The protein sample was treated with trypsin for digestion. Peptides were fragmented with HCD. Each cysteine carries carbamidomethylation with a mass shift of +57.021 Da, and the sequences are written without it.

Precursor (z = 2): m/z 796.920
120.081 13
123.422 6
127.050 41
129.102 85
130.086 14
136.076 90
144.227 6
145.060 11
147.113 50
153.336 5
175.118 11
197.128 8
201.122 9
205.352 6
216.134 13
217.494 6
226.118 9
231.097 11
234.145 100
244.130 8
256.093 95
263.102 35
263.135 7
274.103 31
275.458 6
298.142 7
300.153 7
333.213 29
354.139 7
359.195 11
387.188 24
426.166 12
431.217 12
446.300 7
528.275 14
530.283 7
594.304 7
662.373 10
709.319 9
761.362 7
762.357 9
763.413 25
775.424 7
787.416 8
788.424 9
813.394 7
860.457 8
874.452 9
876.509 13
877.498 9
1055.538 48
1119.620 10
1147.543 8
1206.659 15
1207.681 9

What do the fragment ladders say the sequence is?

The precursor ion (m/z 796.920, charge 2+) has a neutral mass of 1591.825 Da.

Beginning at water plus a proton (19.018), read the y ions from the C-terminus:
y1 147.113: +128.095 = K
y2 234.145: +87.032 = S
y3 333.213: +99.068 = V
y4 446.300: +113.087 = L/I
y6 662.373: +216.073 = possibly D + T, or E + S
y7 763.413: +101.040 = T
y8 876.509: +113.096 = L/I
y10 1119.620: +243.111 = possibly D + K, or G + W
y11 1206.659: +87.039 = S
Last y -> MH+ (whole peptide): 386.17 = an open gap

b series (read from the N-terminus; start 1.007, a proton):
b(n) 145.060: +144.053 = possibly G + S
b(n) 274.103: +129.043 = E
b(n) 387.188: +113.085 = L/I
b(n) 1147.543: +760.355 = an open gap

The steps fix [gap 144.053]ELS[gap 243.111]LT[gap 216.073]LVSK, where a mass stands for residues that they leave open. I and L are not distinguished.

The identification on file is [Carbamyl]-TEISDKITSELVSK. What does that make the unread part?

[Carbamyl]-T weighs 144.053, for the gap of 144.053.
DK weighs 243.122, for the gap of 243.111.
SE weighs 216.075, for the gap of 216.073.
Its calculated mass is 1591.830 Da, and the precursor gives 1591.825.

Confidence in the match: confident
Peak assignments:
129.102,y1-H2O
130.086,y1-NH3
145.060,b1
147.113,y1
201.122,IS internal
216.134,y2-H2O
234.145,y2
244.130,DK internal
256.093,b2-H2O
274.103,b2
333.213,y3
359.195,a3
387.188,b3
431.217,ITSE internal
446.300,y4
662.373,y6
763.413,y7
813.394,b7-NH3
876.509,y8
1119.620,y10
1147.543,b10
1206.659,y11